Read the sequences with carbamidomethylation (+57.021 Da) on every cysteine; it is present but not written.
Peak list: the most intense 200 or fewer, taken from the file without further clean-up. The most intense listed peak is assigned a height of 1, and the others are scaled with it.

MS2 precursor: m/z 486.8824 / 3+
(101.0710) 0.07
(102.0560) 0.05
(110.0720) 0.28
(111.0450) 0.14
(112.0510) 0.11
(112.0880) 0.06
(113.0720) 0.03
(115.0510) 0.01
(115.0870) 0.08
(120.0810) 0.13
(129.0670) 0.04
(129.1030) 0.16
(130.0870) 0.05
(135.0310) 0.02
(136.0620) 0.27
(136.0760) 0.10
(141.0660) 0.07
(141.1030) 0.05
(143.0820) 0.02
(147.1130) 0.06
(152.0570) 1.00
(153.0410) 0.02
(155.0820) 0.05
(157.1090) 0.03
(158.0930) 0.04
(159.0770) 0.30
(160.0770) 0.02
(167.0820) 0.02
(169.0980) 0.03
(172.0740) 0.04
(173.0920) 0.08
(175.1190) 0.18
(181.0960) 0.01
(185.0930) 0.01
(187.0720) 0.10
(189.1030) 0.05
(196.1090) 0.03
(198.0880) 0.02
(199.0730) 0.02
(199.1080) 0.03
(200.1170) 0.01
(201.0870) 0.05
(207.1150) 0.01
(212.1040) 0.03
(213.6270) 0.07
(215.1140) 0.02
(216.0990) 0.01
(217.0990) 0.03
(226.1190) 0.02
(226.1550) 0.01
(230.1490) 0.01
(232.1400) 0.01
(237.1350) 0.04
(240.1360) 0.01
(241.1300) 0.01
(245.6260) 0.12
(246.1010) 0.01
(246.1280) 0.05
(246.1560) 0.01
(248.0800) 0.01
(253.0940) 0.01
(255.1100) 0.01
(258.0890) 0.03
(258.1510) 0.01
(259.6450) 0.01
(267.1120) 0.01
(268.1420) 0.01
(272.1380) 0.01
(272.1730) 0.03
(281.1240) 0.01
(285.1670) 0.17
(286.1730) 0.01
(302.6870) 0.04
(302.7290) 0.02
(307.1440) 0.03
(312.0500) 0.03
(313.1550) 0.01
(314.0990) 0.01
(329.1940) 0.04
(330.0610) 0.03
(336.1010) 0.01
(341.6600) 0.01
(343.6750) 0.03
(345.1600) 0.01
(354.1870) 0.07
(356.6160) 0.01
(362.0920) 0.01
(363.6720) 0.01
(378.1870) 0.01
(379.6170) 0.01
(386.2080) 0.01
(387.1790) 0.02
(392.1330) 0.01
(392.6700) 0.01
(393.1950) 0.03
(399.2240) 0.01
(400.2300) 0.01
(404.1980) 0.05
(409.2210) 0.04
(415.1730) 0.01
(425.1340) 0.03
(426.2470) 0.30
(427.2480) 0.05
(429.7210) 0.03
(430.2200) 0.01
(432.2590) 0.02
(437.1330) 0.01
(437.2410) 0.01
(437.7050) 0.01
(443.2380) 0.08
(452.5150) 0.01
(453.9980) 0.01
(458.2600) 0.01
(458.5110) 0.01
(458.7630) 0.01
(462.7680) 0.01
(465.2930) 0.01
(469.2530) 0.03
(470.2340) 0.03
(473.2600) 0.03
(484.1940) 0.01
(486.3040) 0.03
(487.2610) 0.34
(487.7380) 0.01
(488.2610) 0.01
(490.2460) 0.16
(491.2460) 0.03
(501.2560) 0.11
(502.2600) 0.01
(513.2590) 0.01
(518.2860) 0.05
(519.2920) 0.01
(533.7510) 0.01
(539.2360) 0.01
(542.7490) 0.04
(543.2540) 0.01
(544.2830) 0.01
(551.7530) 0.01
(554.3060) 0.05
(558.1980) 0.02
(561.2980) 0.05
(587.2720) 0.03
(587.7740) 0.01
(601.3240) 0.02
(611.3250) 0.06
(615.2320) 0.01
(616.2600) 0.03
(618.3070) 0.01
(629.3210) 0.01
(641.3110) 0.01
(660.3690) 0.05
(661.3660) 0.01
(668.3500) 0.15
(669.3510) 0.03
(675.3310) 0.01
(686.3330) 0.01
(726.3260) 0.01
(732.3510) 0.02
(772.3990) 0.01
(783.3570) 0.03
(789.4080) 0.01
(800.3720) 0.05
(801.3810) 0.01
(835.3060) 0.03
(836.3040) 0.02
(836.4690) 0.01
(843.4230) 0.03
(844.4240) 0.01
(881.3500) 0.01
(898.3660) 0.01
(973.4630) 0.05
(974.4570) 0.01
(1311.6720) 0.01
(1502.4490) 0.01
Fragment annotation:
mz,ion
101.0710,immonium Q
112.0880,immonium R-NH3
120.0810,immonium F
157.1090,y1-H2O
158.0930,y1-NH3
175.1190,y1
213.6270,y4-CH4SO(2+)
245.6260,y4(2+)
246.1280,y4(2+) 13C
268.1420,b2-NH3
285.1670,b2
286.1730,b2 13C
329.1940,y3-CH4SO
343.6750,b6-H3PO4(2+)
354.1870,b3-H3PO4
393.1950,y3
426.2470,y4-CH4SO
427.2480,y4-CH4SO 13C
490.2460,y4
491.2460,y4 13C
501.2560,b4-H3PO4
502.2600,b4-H3PO4 13C
554.3060,y6-CH4SO
611.3250,y7-CH4SO
618.3070,y6
629.3210,b5-H3PO4
668.3500,y8-CH4SO
669.3510,y8-CH4SO 13C
675.3310,y7
686.3330,b6-H3PO4
732.3510,y8
800.3720,b8-H3PO4
801.3810,b8-H3PO4 13C
898.3660,b8
Top candidate: RQS(+79.97)FQGGGAPAM(+15.99)R
Assignment confidence: 99%
Modifications: phosphorylation on S3 and oxidation on M12 | Calculated mass: 1457.6235 Da | Mass error: +1.3 ppm | Explained intensity: 28% | Bond coverage: 8 of 12 | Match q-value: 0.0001 | From protein: Zn(2)-C6 fungal-type domain-containing protein (NCU04663, Q7S3B2) | Taxon: Neurospora crassa | Precursor neutral mass: 1457.625 Da | Residues whose order the peaks leave open: R1-Q2, S3-Q5, A11-M12

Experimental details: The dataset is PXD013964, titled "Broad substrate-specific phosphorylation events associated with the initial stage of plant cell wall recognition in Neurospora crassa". Organism of origin: Neurospora crassa. The sample: strain: FGSC 2489; genotype: wild type; medium: Vogel's salts, pre-grown on 2% sucrose; treatment: D-galacturonic acid + L-rhamnose; dose: 1 mM each; time: 2 minute; extract: IMAC phosphopeptide enrichment. Enzymatic digestion was performed using trypsin. The experiment used Q Exactive as its mass spectrometer.